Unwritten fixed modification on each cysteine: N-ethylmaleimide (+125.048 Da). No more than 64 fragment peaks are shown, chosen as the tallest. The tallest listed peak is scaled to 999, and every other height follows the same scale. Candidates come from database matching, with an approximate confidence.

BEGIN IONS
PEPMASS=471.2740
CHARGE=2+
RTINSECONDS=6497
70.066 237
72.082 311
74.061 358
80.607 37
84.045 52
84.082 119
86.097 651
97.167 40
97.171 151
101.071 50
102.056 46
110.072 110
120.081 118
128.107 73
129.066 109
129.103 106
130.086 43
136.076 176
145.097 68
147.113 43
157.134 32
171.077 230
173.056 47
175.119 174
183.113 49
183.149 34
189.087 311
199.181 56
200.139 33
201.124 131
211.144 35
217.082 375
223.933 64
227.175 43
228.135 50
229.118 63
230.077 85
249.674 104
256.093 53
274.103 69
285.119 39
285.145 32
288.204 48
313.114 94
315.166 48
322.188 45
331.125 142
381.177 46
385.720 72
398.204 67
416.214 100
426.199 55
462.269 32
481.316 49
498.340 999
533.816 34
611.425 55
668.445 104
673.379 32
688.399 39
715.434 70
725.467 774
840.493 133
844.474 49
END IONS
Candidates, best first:
1) TDGGLPIIR - very high
Elemental formula: C41H72N12O13
Monoisotopic mass: 940.5342 Da
Error: -0.8 ppm
Intensity explained: 64%
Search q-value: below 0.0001
From protein: Serine/threonine-protein phosphatase 4 regulatory subunit 3 (flfl, Q9VFS5)
Position in protein: 647-655
Neutral mass: 940.533 Da
Order taken from the database: P6-I7
What each peak is: 498.340: y4 | 725.467: y7 | 86.097: imm L/I | 217.082: b2 | 74.061: a1 | 189.087: a2 | 70.066: imm P | 175.119: y1 | 331.125: b4 | 840.493: y8 | 668.445: y6 | 249.674: y4++ | 313.114: b4-H2O | 230.077: DGG internal | 274.103: b3 | 199.181: II-CO internal | 426.199: b5-H2O | 611.425: y5 | 256.093: b3-H2O | 228.135: GGL internal | 481.316: y4-NH3 | 288.204: y2 | 173.056: DG internal | 227.175: II internal | 211.144: LP internal | 183.149: LP-CO internal | 462.269: prec-H2O++

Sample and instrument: Species: Drosophila melanogaster. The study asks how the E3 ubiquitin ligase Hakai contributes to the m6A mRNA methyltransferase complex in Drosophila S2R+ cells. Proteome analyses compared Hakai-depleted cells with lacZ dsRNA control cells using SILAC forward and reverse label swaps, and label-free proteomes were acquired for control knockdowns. Conditions of this sample: strain: S2R+; material: cells; genotype: control knockdown (lacZ dsRNA). Enzymatic digestion was performed using trypsin. Instrument and fragmentation method: Q Exactive Plus, HCD.